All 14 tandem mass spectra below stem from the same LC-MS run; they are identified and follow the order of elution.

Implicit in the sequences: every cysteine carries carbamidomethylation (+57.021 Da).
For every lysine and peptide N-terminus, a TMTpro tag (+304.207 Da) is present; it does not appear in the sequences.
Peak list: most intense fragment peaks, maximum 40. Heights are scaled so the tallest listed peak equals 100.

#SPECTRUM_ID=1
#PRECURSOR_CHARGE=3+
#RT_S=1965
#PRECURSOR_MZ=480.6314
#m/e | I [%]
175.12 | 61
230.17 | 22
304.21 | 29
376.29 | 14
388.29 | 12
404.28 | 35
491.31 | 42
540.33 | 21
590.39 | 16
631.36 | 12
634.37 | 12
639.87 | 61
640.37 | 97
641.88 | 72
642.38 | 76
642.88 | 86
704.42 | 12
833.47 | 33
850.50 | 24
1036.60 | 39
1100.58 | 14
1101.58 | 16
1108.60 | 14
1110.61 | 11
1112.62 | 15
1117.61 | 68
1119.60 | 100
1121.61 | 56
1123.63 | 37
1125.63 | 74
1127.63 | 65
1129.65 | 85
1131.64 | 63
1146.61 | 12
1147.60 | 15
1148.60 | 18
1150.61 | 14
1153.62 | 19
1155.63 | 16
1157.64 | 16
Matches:
1. VSVGGEKR (prob. 0.99)
Fragment assignments:
mz,ion
175.12,y1
304.21,y2 2+
376.29,a1
404.28,b1
491.31,b2
590.39,b3
704.42,b5
833.47,b6
850.50,y5
1036.60,y7

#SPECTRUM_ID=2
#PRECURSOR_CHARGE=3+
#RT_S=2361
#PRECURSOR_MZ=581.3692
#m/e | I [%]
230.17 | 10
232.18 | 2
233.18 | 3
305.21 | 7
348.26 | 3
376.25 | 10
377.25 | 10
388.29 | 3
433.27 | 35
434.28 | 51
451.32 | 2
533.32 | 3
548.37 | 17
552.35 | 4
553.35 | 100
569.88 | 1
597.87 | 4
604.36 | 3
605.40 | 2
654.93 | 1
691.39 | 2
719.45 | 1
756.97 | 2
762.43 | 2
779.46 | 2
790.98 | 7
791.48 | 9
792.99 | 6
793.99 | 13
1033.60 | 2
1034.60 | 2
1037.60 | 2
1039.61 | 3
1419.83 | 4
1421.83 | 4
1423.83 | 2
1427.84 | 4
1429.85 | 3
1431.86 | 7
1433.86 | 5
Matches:
1. EVASAKPK (prob. 0.90)
Fragment assignments:
mz,ion
305.21,tag ion
451.32,y1
533.32,b2
548.37,y2
569.88,y5 2+
597.87,b6 2+
604.36,b3
605.40,y6 2+
654.93,y7 2+
691.39,b4
762.43,b5

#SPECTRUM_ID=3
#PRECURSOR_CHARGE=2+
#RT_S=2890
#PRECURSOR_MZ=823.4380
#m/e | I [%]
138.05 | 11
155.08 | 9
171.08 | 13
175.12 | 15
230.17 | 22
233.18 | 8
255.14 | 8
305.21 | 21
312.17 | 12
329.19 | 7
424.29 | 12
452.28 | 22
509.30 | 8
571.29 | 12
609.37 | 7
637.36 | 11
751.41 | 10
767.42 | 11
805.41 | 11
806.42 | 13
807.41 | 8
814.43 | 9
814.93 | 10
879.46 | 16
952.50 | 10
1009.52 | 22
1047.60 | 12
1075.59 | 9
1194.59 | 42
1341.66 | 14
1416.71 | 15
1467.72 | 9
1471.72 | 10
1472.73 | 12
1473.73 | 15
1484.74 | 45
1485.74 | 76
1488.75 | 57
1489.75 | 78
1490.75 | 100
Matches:
1. FGQGGAGPVGGQGPR (prob. 0.99)
Fragment assignments:
mz,ion
175.12,y1
255.14,y2-NH3
305.21,tag ion
312.17,y3-NH3
329.19,y3
424.29,a1
452.28,b1
509.30,b2
571.29,y6
609.37,a3
637.36,b3
751.41,b5
767.42,y8
805.41,b6-NH3
807.41,y9-NH3
814.43,precursor-H2O 2+
814.93,precursor-NH3 2+
879.46,b7
952.50,y11
1009.52,y12
1047.60,a9
1075.59,b9
1194.59,y14

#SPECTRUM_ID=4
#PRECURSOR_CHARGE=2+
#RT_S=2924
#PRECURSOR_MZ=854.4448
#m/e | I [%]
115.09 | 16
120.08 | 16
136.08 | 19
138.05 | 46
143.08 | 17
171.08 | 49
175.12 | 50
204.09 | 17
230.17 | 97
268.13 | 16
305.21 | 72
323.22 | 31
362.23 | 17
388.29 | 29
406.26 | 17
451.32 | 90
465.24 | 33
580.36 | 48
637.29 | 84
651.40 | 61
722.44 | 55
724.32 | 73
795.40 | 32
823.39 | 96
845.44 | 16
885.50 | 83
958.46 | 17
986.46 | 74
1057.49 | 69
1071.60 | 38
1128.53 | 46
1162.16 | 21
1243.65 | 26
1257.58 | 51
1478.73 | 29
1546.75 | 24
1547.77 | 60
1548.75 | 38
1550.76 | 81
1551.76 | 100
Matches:
1. CGDSVYAAEK (prob. 0.99)
Fragment assignments:
mz,ion
115.09,int(AA-CO)
136.08,imm Y
143.08,int(AA)
305.21,tag ion
451.32,y1
465.24,b1
580.36,y2
637.29,b3
651.40,y3
722.44,y4
724.32,b4
795.40,a5
823.39,b5
845.44,precursor-H2O 2+
885.50,y5
958.46,a6
986.46,b6
1057.49,b7
1071.60,y7
1128.53,b8
1243.65,y9
1257.58,b9

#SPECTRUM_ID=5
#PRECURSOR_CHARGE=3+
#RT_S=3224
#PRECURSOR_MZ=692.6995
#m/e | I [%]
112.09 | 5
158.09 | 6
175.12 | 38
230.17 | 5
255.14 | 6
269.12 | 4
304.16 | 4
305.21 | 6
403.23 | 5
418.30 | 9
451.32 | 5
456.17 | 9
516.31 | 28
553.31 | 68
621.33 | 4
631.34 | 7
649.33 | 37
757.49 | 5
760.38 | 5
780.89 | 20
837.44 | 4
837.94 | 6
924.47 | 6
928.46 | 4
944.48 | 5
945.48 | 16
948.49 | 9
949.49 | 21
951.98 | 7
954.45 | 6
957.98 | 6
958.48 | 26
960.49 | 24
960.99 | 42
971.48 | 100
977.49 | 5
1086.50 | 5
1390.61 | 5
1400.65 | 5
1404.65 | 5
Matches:
1. IIRSSEDPNEDIVER (prob. 0.99)
Fragment assignments:
mz,ion
112.09,imm R-NH3
158.09,y1-NH3
175.12,y1
304.16,y2
305.21,tag ion
403.23,y3
418.30,b1
456.17,int(EDPN)
516.31,y4
553.31,b7 2+
631.34,y5
757.49,b4-NH3
760.38,y6
780.89,b11 2+
837.44,b12 2+
837.94,b12 2+ iso1
954.45,y8-NH3
971.48,y8
1086.50,y9

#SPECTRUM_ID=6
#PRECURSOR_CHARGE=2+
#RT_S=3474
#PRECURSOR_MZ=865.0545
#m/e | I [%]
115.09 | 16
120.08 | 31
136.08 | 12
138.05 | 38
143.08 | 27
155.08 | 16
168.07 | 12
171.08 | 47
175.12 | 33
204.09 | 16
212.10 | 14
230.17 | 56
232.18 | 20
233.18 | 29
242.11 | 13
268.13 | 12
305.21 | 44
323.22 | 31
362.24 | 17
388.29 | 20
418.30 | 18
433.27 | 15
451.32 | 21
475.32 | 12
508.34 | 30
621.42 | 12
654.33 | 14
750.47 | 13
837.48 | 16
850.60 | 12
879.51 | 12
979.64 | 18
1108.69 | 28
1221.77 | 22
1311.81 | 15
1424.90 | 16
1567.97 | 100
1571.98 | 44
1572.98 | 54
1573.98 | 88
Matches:
1. LKEEIGK (prob. 0.98)
Fragment assignments:
mz,ion
305.21,tag ion
418.30,b1
451.32,y1
508.34,y2
621.42,y3
750.47,y4
850.60,b2
879.51,y5
979.64,b3
1108.69,b4
1221.77,b5
1311.81,y6

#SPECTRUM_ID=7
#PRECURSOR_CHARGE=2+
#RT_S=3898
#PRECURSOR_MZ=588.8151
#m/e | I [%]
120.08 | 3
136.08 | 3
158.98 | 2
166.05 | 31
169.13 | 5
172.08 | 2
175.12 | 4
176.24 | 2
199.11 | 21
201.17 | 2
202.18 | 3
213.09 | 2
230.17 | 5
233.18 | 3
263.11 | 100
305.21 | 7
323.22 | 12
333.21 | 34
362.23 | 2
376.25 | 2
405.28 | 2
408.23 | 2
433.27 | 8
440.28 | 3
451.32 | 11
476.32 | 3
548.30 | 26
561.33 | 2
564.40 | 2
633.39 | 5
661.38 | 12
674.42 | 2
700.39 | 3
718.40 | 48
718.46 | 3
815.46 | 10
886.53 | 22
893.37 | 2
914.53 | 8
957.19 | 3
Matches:
1. QDLGPVPM[Oxidation] (prob. 0.99)
Fragment assignments:
mz,ion
166.05,y1
199.11,y2-CH4SO
263.11,y2
305.21,tag ion
405.28,a1
433.27,b1
548.30,b2
633.39,a3
661.38,b3
700.39,b4-H2O
718.40,b4
815.46,b5
886.53,a6
914.53,b6

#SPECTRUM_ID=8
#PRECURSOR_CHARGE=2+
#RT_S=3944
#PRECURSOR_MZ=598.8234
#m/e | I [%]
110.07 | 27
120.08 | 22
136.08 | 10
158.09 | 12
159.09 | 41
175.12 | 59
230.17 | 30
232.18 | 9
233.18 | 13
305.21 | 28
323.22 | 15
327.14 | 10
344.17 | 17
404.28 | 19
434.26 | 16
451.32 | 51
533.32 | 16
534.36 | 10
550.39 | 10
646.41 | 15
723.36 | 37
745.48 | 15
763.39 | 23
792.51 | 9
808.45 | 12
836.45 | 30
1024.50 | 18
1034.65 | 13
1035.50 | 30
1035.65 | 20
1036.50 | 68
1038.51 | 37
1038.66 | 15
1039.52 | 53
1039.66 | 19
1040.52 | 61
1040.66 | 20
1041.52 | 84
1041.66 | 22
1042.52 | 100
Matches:
1. EMTGIWR (prob. 0.85)
2. EMTGLWR (prob. 0.10)
Leucine and isoleucine cannot be told apart here.
Fragment assignments for the first candidate:
mz,ion
158.09,y1-NH3
159.09,imm W
175.12,y1
305.21,tag ion
344.17,y2-NH3
434.26,b1
723.36,b4
763.39,y6
808.45,a5
836.45,b5

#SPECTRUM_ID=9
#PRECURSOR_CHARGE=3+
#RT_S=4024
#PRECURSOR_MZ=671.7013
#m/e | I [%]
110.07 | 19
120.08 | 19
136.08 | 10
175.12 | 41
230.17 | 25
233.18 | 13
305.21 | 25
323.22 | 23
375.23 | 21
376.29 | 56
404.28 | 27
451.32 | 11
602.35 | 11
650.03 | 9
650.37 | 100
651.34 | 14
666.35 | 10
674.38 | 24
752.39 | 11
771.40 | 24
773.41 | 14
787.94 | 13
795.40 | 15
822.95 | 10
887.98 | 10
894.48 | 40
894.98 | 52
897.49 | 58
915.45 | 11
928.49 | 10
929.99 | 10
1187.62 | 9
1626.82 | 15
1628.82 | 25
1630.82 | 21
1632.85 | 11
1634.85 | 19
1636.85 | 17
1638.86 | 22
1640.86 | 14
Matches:
1. VM[Oxidation]DKYTFELSR (prob. 0.99)
Fragment assignments:
mz,ion
120.08,imm F
136.08,imm Y
175.12,y1
305.21,tag ion
375.23,y3
376.29,a1
404.28,b1
602.35,b3-CH4SO
650.37,precursor-CH4SO 3+
651.34,y5
674.38,y8 2+
752.39,y6
915.45,y7
1638.86,b8

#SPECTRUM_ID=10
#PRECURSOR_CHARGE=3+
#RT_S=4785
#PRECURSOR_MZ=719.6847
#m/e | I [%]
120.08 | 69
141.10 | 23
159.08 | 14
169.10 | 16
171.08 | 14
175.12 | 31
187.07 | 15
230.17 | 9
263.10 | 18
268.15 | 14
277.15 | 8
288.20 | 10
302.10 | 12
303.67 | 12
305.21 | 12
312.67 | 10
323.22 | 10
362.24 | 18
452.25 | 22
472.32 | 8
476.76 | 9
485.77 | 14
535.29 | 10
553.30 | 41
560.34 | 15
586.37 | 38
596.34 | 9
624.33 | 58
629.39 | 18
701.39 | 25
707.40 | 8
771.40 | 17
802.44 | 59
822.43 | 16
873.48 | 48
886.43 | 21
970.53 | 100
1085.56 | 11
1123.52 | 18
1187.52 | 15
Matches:
1. M[Oxidation]TAFDADDPATDNALLR (prob. 0.99)
Fragment assignments:
mz,ion
120.08,imm F
141.10,int(PA-CO)
159.08,int(DA-CO)
169.10,int(PA)
175.12,y1
187.07,int(DA)
263.10,int(FD)
288.20,y2
302.10,int(DAD)
305.21,tag ion
452.25,b1
472.32,y4
476.76,y9-H2O 2+
485.77,y9 2+
535.29,b2-H2O
553.30,b2
560.34,b3-CH4SO
586.37,y5
596.34,a3
624.33,b3
701.39,y6
707.40,b4-CH4SO
771.40,b4
802.44,y7
822.43,b5-CH4SO
873.48,y8
886.43,b5
970.53,y9
1085.56,y10
1123.52,b8-CH4SO
1187.52,b8

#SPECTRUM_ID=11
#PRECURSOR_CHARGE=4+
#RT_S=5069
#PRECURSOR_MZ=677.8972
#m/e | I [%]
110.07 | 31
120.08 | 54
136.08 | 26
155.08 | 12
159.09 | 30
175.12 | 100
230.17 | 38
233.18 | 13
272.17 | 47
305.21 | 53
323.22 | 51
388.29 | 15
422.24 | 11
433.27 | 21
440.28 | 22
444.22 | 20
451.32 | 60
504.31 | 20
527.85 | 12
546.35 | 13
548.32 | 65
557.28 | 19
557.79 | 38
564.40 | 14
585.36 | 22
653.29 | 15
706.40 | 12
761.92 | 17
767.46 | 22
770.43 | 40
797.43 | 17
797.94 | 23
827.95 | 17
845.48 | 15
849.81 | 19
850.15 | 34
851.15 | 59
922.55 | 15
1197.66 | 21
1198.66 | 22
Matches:
1. KGFLDQASGSAVLLLRPGDR (prob. 0.90)
Fragment assignments:
mz,ion
120.08,imm F
175.12,y1
305.21,tag ion
444.22,y4
527.85,b4 2+
585.36,b5 2+
706.40,y14 2+
761.92,y15-NH3 2+
770.43,y15 2+
827.95,y16 2+
845.48,b19 3+
922.55,y8-NH3

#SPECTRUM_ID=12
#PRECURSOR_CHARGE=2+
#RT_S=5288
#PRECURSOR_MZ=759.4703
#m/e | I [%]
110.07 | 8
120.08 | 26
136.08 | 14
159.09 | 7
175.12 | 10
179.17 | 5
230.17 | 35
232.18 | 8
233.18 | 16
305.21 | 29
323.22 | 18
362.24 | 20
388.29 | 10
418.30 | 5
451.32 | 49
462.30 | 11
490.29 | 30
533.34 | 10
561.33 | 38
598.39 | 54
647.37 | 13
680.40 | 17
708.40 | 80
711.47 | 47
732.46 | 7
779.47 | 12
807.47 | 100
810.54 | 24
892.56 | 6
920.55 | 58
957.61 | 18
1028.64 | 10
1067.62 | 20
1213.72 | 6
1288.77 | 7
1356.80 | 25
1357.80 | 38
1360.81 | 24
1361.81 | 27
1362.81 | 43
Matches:
1. GQAFVIFK (prob. 0.99)
Fragment assignments:
mz,ion
120.08,imm F
305.21,tag ion
362.24,b1
451.32,y1
462.30,a2
490.29,b2
533.34,a3
561.33,b3
598.39,y2
680.40,a4
708.40,b4
711.47,y3
779.47,a5
807.47,b5
810.54,y4
892.56,a6
920.55,b6
957.61,y5
1028.64,y6
1067.62,b7

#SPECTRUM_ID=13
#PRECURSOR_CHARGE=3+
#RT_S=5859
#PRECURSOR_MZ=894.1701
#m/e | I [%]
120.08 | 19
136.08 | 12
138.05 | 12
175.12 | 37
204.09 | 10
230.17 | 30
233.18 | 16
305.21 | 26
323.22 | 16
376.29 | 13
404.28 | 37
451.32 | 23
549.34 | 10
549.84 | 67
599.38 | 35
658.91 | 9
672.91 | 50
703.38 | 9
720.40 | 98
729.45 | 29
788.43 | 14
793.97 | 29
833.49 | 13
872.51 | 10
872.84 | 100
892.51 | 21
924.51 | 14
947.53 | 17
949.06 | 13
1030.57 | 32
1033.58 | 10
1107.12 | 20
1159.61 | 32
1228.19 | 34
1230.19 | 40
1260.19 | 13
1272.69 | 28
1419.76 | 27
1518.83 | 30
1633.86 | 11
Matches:
1. VFKDVFLEM[Oxidation]NIPYSVVR (prob. 0.99)
Fragment assignments:
mz,ion
120.08,imm F
136.08,imm Y
175.12,y1
305.21,tag ion
376.29,a1
404.28,b1
549.84,b4 2+
599.38,b5 2+
672.91,b6 2+
703.38,y6-NH3
720.40,y6
729.45,b7 2+
793.97,b8 2+
833.49,y7
872.84,precursor-CH4SO 3+
924.51,b10 2+
947.53,y8
1030.57,y9-CH4SO
1159.61,y10-CH4SO
1272.69,y11-CH4SO
1419.76,y12-CH4SO
1518.83,y13-CH4SO
1633.86,y14-CH4SO

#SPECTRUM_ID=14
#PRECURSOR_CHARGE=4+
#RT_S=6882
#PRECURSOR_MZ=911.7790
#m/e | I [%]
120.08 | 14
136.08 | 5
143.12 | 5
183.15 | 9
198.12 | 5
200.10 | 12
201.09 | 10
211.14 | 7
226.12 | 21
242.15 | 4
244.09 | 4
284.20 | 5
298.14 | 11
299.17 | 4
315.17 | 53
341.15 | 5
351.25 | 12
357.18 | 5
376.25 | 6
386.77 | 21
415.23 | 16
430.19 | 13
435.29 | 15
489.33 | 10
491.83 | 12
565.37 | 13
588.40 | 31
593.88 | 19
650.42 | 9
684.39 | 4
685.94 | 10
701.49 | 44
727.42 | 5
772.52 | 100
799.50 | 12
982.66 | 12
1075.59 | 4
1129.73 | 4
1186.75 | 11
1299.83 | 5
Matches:
1. ALVIAPLFGIAQVVYFLGIAESLLGLLQDPQA (prob. 0.90)
Fragment assignments:
mz,ion
120.08,imm F
136.08,imm Y
183.15,int(PL-CO)
198.12,int(PQ-CO)
200.10,y2-H2O
201.09,y2-NH3
211.14,int(PL)
226.12,int(PQ)
242.15,int(LQ)
244.09,int(QD)
284.20,int(VIA)
298.14,y3-NH3
299.17,int(AQV)
315.17,y3
341.15,int(QDP)
357.18,int(LQD)
376.25,b1
415.23,int(PLFG)
430.19,y4
489.33,b2
588.40,b3
701.49,b4
772.52,b5
982.66,b7
1129.73,b8
1186.75,b9
1299.83,b10

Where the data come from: Biological source: Homo sapiens. Peptides were produced with trypsin as the protease. The instrument was Orbitrap Exploris 480, and the fragmentation method was HCD.